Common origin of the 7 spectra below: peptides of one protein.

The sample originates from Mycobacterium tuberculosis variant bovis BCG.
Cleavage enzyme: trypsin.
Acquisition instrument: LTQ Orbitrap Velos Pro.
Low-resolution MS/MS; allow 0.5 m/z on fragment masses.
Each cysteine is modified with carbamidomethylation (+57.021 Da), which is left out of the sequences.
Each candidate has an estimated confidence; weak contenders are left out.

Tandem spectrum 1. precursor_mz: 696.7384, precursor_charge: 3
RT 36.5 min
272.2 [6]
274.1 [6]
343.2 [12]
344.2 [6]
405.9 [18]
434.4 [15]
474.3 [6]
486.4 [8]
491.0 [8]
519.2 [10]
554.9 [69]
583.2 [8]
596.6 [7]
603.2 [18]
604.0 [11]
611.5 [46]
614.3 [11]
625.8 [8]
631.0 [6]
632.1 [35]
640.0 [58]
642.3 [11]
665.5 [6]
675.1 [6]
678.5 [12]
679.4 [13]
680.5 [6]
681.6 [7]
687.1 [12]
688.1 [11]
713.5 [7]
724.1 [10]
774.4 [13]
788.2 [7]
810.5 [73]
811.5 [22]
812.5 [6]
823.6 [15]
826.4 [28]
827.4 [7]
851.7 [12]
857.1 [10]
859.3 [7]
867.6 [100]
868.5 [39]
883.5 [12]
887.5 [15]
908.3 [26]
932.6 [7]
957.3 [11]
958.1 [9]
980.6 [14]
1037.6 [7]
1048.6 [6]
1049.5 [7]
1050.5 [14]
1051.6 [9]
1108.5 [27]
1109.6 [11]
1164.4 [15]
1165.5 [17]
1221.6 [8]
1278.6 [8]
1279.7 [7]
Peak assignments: 274.1 is y2; 405.9 is y7^2+; 434.4 is y8^2+; 486.4 is y4; 519.2 is b13^2+; 554.9 is y11^2+ or b14^2+; 603.2 is y12^2+; 611.5 is b15^2+; 614.3 is y5; 631.0 is b16-H2O^2+; 632.1 is y13^2+; 640.0 is b16^2+; 642.3 is b8; 679.4 is b17-H2O^2+ or y14-H2O^2+; 724.1 is y15^2+; 788.2 is y16^2+; 810.5 is y7; 811.5 is y7 isotope; 823.6 is y17^2+; 826.4 is b10; 827.4 is b10 isotope; 851.7 is b20^2+; 859.3 is y18^2+; 867.6 is y8; 868.5 is y8 isotope; 883.5 is b11; 908.3 is b21^2+; 980.6 is y9 or b12; 1037.6 is b13; 1108.5 is b14 or y11; 1221.6 is b15; 1278.6 is b16; 1279.7 is b16 isotope
Best hit: TGAAAAAQALGPGALGPVQVLVR, probability 0.99

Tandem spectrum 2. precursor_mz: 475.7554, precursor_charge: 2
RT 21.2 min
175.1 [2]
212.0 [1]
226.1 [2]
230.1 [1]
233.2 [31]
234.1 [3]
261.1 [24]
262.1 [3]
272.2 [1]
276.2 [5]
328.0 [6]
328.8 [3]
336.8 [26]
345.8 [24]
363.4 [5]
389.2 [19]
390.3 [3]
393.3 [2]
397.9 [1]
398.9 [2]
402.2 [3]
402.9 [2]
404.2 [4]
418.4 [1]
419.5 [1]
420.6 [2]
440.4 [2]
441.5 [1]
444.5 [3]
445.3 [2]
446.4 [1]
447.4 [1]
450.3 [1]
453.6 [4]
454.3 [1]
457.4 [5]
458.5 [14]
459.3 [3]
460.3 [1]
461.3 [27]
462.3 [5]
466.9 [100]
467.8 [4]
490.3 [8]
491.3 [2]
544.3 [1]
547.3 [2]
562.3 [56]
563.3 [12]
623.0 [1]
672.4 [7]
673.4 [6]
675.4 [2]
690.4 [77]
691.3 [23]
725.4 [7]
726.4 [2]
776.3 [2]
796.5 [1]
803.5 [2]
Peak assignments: 175.1 is y1; 233.2 is a2; 261.1 is b2; 276.2 is y2; 336.8 is y6-H2O^2+; 345.8 is y6^2+; 389.2 is b3; 390.3 is b3 isotope; 402.2 is y7^2+; 404.2 is y3; 461.3 is y4; 466.9 is parent-H2O^2+; 490.3 is b4; 491.3 is b4 isotope; 547.3 is b5; 562.3 is y5; 563.3 is y5 isotope; 672.4 is y6-H2O; 675.4 is b6; 690.4 is y6; 691.3 is y6 isotope
Best hit: FLQTGQTR, probability 0.99

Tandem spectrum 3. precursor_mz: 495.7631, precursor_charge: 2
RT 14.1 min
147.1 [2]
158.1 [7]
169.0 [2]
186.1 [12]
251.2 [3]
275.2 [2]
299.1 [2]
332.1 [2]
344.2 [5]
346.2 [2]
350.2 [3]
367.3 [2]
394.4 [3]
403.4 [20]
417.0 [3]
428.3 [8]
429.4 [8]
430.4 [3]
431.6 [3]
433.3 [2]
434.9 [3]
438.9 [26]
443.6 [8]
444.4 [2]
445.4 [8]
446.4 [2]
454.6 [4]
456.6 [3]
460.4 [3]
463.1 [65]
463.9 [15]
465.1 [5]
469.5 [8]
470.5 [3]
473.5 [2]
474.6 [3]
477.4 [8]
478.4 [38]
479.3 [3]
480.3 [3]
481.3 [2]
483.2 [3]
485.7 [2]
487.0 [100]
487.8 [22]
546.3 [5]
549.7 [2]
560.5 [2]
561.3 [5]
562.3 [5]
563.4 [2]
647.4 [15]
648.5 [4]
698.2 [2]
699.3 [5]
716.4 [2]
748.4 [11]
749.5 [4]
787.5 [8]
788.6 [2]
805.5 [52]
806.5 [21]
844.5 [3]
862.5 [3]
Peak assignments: 147.1 is y1; 158.1 is a2; 169.0 is b2-NH3; 186.1 is b2; 275.2 is y2; 344.2 is b4; 346.2 is y3; 403.4 is y8^2+; 428.3 is y4-NH3; 438.9 is y9^2+; 445.4 is y4; 446.4 is y4 isotope; 487.0 is parent-H2O^2+; 546.3 is b6; 560.5 is y5; 647.4 is y6; 648.5 is y6 isotope; 699.3 is b8-NH3; 716.4 is b8; 748.4 is y7; 749.5 is y7 isotope; 787.5 is y8-H2O; 788.6 is y8-H2O isotope; 805.5 is y8; 806.5 is y8 isotope; 844.5 is b9
Best hit: NAGTSDVAKK, probability 0.99

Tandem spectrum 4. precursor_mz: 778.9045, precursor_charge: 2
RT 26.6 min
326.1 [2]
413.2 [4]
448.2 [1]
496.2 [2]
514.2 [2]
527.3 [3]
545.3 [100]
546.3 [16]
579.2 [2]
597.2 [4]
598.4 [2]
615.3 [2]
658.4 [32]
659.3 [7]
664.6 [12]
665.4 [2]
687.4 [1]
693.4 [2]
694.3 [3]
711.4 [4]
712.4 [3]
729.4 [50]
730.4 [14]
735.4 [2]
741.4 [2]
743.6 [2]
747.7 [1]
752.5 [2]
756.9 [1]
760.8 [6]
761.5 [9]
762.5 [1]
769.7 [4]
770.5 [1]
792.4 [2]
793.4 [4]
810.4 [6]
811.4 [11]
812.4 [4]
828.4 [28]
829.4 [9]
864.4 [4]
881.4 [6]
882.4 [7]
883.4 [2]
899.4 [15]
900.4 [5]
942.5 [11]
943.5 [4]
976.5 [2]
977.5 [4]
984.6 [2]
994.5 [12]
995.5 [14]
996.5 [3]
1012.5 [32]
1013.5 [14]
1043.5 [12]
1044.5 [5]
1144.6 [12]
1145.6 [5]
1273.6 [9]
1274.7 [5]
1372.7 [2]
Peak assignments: 413.2 is b4; 448.2 is y4; 496.2 is b5-H2O; 514.2 is b5; 527.3 is y5-H2O; 545.3 is y5; 546.3 is y5 isotope; 597.2 is b6-H2O; 598.4 is b6-H2O isotope; 615.3 is b6; 658.4 is y6; 659.3 is y6 isotope; 729.4 is y7; 730.4 is y7 isotope; 811.4 is b8-NH3 or y8-NH3; 828.4 is y8 or b8; 881.4 is b9-H2O; 882.4 is b9-NH3; 883.4 is b9-NH3 isotope; 899.4 is b9; 900.4 is b9 isotope; 942.5 is y9; 943.5 is y9 isotope; 994.5 is b10-H2O; 995.5 is b10-NH3; 996.5 is b10-NH3 isotope; 1012.5 is b10; 1013.5 is b10 isotope; 1043.5 is y10; 1044.5 is y10 isotope; 1144.6 is y11; 1145.6 is y11 isotope; 1273.6 is y12; 1274.7 is y12 isotope
Best hit: SPVETTNVALPTGDR, probability 0.99

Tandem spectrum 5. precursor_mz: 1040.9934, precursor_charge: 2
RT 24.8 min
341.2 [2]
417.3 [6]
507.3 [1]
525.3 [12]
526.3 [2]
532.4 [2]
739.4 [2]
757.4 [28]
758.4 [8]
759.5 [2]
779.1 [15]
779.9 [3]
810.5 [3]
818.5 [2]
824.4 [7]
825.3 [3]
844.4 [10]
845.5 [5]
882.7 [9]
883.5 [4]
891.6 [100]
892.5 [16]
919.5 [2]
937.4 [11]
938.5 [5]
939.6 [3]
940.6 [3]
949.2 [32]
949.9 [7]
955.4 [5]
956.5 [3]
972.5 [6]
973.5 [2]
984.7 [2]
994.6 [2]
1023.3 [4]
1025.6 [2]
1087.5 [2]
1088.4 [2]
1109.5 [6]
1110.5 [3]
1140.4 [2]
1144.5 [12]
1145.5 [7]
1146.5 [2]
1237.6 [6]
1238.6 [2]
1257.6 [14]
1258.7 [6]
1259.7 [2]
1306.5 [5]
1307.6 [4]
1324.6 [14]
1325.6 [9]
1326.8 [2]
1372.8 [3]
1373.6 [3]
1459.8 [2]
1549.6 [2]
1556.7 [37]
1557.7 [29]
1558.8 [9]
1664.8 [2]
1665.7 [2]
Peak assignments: 417.3 is y4; 507.3 is b5-H2O; 525.3 is b5; 526.3 is b5 isotope; 532.4 is y5; 757.4 is y8; 758.4 is y8 isotope; 779.1 is y16^2+; 824.4 is b8; 825.3 is b8 isotope; 844.4 is y9; 845.5 is y9 isotope; 891.6 is y18^2+; 919.5 is b9-H2O; 937.4 is b9; 938.5 is b9 isotope; 949.2 is y19^2+; 955.4 is y10-NH3; 956.5 is y10-NH3 isotope; 972.5 is y10; 973.5 is y10 isotope; 994.6 is b10; 1087.5 is y11; 1109.5 is b11; 1110.5 is b11 isotope; 1144.5 is y12; 1145.5 is y12 isotope; 1237.6 is b12; 1238.6 is b12 isotope; 1257.6 is y13; 1258.7 is y13 isotope; 1306.5 is b13-H2O; 1324.6 is b13; 1325.6 is b13 isotope; 1372.8 is y14; 1373.6 is y14 isotope; 1459.8 is y15; 1549.6 is b16; 1556.7 is y16; 1557.7 is y16 isotope; 1664.8 is b17; 1665.7 is b17 isotope
Best hit: LADPQPSDLGDQSPGADAQAK, probability 0.99

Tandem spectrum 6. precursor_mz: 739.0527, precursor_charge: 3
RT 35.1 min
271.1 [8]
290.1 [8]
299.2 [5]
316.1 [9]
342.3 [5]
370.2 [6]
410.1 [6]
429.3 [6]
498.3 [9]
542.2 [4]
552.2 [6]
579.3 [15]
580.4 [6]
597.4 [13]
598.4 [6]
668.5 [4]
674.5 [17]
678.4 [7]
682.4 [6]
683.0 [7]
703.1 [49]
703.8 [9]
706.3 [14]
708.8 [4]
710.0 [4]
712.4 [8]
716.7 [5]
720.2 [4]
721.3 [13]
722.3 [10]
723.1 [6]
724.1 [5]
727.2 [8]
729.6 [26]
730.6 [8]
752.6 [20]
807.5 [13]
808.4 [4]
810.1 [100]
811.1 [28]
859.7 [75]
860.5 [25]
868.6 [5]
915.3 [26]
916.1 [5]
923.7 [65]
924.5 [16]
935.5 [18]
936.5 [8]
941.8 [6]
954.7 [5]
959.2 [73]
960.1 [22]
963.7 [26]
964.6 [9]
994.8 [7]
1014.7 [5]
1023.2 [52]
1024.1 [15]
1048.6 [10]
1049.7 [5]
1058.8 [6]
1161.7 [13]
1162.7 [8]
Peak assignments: 290.1 is y2; 299.2 is b4; 370.2 is b5; 498.3 is b6; 552.2 is y4; 579.3 is b7-H2O; 597.4 is b7; 598.4 is b7 isotope; 674.5 is y12^2+; 703.1 is y13^2+; 706.3 is y21^3+; 712.4 is b8; 752.6 is y14^2+; 810.1 is y15^2+; 859.7 is y16^2+; 868.6 is b10; 923.7 is y17^2+; 959.2 is y18^2+; 963.7 is b20^2+; 1023.2 is y20^2+; 1058.8 is y21^2+
Best hit: VAGAAQVDVGGPTALIKDFDDR, probability 0.99

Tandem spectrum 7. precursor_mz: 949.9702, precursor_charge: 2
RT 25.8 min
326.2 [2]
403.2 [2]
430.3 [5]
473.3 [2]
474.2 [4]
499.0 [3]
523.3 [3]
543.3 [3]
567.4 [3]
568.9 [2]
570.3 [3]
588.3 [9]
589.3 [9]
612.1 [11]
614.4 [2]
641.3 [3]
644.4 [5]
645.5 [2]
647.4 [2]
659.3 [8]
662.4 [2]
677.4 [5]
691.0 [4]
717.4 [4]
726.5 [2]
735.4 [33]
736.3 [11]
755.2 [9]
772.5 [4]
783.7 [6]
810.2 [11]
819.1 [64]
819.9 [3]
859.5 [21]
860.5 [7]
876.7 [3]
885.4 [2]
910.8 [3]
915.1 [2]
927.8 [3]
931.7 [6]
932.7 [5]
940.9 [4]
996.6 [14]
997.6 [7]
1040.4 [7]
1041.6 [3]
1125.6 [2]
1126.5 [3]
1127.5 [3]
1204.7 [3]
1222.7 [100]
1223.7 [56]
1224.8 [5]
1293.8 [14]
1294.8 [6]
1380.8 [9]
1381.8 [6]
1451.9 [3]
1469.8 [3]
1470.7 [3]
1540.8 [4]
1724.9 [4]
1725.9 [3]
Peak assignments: 430.3 is y4; 499.0 is y9^2+; 543.3 is y5; 588.3 is b7-H2O; 589.3 is b7-NH3; 612.1 is y11^2+; 644.4 is y6; 645.5 is y6 isotope; 647.4 is y12^2+; 659.3 is b8-H2O; 677.4 is b8; 691.0 is y13^2+; 735.4 is b15^2+; 755.2 is y15^2+; 772.5 is y7; 810.2 is y17-H2O^2+; 819.1 is y17^2+; 859.5 is y8; 860.5 is y8 isotope; 885.4 is b10-H2O; 996.6 is y9; 997.6 is y9 isotope; 1040.4 is b11; 1041.6 is b11 isotope; 1125.6 is y10; 1127.5 is b12; 1204.7 is y11-H2O; 1222.7 is y11; 1223.7 is y11 isotope; 1293.8 is y12; 1294.8 is y12 isotope; 1380.8 is y13; 1381.8 is y13 isotope; 1451.9 is y14; 1469.8 is b15; 1470.7 is b15 isotope; 1540.8 is b16; 1724.9 is b18; 1725.9 is b18 isotope
Best hit: FDAGGASAPEHSQTIAAIR, probability 0.99

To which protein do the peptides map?
Heme uptake protein MmpL11 (mmpL11, P9WJT9).

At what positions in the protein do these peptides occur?
NAGTSDVAKK (127-136), TGAAAAAQALGPGALGPVQVLVR (408-430), FDAGGASAPEHSQTIAAIR (431-449), VAGAAQVDVGGPTALIKDFDDR (502-523), FLQTGQTR (622-629), SPVETTNVALPTGDR (842-856), LADPQPSDLGDQSPGADAQAK (926-946).

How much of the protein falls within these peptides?
The sequence coverage is 118 of 966 residues, equal to 12%.